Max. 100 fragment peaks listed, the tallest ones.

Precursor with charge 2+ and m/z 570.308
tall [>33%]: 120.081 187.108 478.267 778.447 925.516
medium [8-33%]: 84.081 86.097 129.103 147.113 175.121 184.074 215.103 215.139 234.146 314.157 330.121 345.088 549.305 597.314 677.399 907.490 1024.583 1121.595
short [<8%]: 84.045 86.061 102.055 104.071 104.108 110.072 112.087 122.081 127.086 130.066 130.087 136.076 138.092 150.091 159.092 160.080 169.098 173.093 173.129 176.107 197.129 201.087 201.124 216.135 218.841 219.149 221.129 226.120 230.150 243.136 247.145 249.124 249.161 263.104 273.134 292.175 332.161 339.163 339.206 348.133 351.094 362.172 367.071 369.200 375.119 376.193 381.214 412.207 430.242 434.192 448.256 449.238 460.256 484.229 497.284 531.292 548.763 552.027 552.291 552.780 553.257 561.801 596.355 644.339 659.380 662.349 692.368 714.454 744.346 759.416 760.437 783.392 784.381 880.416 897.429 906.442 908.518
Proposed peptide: DVFTKAPFSK (99%)
Modifications: none | Elemental formula: C54H82N12O15 | Calculated monoisotopic mass: 1138.6023 Da | Observed mass: 1138.601 Da | Residues whose order the peaks leave open: none
Ions assigned: 147.11: y1, 234.15: y2, 381.21: y3, 478.27: y4, 549.31: y5, 677.40: y6, 339.21: y6 2+, 778.45: y7, 925.52: y8, 1024.58: y9, 215.10: b2, 362.17: b3, 662.35: b6, 129.10: y1-H2O, 130.09: y1-NH3, 216.14: y2-H2O, 460.26: y4-H2O, 531.29: y5-H2O, 760.44: y7-H2O, 644.34: b6-H2O, 187.11: a2, 561.80: parent-NH3 2+, 169.10: internal AP, 219.15: internal VF-CO, 221.13: internal FT-CO, 230.15: internal TK, 247.15: internal VF, 249.12: internal FT, 332.16: internal PFS, 448.26: internal FTKA, 84.08: imm(K-NH3), 120.08: imm(F)

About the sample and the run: The sample was sourced from Homo sapiens. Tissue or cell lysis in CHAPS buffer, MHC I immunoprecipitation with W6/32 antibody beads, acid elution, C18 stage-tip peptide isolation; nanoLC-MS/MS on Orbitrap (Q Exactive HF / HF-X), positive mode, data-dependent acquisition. Experimental condition: extract: MHC class I immunoprecipitated peptides. The peptides under study were measured in the absence of a protease digestion step.